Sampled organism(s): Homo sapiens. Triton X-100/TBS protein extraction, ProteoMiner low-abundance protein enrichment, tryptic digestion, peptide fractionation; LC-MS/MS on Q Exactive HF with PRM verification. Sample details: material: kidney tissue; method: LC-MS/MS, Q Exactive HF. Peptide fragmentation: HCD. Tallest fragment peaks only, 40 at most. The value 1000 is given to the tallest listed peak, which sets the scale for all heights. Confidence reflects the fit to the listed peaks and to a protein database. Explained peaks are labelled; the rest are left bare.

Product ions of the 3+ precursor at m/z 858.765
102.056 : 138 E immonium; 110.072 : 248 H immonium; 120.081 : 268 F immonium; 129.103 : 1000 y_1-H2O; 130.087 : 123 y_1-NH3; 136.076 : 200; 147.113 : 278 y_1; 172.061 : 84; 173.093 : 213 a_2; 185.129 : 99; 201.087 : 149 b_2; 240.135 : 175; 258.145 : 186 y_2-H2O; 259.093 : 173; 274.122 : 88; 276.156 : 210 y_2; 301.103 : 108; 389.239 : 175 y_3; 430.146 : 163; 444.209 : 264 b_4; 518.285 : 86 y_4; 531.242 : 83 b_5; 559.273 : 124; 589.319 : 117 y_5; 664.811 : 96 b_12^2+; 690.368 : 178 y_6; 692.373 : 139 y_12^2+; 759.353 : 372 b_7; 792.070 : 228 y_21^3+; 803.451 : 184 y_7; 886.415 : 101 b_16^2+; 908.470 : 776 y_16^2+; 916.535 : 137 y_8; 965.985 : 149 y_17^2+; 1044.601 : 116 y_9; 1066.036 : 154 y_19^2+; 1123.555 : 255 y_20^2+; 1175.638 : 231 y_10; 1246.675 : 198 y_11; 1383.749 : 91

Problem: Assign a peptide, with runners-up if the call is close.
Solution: AEKDSLDPSFTHAMQLLTAEIEK
Estimated confidence: 99%